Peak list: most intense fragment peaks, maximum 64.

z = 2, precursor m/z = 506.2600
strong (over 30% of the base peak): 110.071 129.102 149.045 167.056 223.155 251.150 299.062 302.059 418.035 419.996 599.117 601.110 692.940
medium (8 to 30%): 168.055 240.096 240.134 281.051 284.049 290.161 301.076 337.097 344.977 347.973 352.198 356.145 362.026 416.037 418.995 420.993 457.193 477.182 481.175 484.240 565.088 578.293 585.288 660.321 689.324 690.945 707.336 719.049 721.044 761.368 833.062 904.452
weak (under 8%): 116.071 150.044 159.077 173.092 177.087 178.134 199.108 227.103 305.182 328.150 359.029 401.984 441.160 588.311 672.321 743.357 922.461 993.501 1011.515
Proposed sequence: HLTPEEKSA
Confidence in the match: 0.99
Modifications: none; Chemical formula: C43H70N12O16; Theoretical neutral mass: 1010.5033 Da; Bonds covered: 6 of 8; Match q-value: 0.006; Taxon: Homo sapiens; Measured neutral mass: 1010.505 Da; Residues whose order the peaks leave open: H1-L2, P4-E5
Fragment matches:
- 110.07: imm(H)
- 159.08: y2-H2O
- 177.09: y2
- 223.16: a2
- 251.15: b2
- 305.18: y3
- 352.20: b3
- 578.29: b5
- 660.32: y6
- 689.32: b6-H2O
- 707.34: b6
- 743.36: y7-H2O
- 761.37: y7
- 904.45: b8-H2O
- 922.46: b8
- 1011.52: p

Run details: The sample originates from Homo sapiens. The study characterizes the low molecular weight peptidome of human wound fluids (sterile acute drainage fluid after mastectomy, and dressing fluid from non-infected and infected facial skin graft wounds) to find biomarkers and antimicrobial peptides. Experimental condition: material: wound fluid; method: Q Exactive HF-X, label free, data-dependent acquisition. Data were acquired on peptides that had not been treated with a protease.